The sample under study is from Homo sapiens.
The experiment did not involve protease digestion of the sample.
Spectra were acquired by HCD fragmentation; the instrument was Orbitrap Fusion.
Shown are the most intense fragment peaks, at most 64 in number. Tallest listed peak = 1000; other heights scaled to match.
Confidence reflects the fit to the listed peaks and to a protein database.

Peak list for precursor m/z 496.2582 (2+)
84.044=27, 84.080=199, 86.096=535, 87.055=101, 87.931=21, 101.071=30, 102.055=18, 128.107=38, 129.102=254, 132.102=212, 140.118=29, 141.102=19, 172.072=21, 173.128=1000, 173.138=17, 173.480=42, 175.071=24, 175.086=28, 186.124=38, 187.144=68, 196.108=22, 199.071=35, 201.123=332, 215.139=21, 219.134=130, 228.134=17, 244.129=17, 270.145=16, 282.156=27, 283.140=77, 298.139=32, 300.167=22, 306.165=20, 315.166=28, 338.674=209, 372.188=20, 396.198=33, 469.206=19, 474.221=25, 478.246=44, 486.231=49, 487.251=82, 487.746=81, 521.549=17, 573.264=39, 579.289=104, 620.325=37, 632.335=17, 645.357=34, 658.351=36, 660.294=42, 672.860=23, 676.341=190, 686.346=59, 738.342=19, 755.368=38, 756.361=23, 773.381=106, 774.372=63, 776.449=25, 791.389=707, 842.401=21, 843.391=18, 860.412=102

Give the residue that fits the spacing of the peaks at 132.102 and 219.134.
Gap 87.032: serine (S), residue mass 87.032.

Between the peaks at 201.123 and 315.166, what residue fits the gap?
Peak-to-peak difference 114.043; matches asparagine (N), residue mass 114.043.

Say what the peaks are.
y1 +L 132.10; y2 +S 219.13; y3 +S 306.17; y6 +KGE 620.33; y8 +NG 791.39; y8++ 396.20; b2 +SL 201.12; b3 +N 315.17; b4 +G 372.19; b7 +KGE 686.35; b8 +S 773.38; b9 +S 860.41; y5-H2O 474.22; b3-NH3 298.14; b8-H2O 755.37; b9-H2O 842.40; b9-NH3 843.39; a2 173.13; a7 658.35; p-H2O++ 487.25; p-NH3++ 487.75; internal NG 172.07; internal SS 175.07; internal GK 186.12; internal LN 228.13; internal NGK 300.17; immonium E-H2O 84.04; immonium K-NH3 84.08; immonium L/I 86.10; immonium N 87.06; immonium E 102.06

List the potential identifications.
SLNGKGESSL
Est. probability: 0.99

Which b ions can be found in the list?
b2, b3, b4, b7, b8 and b9.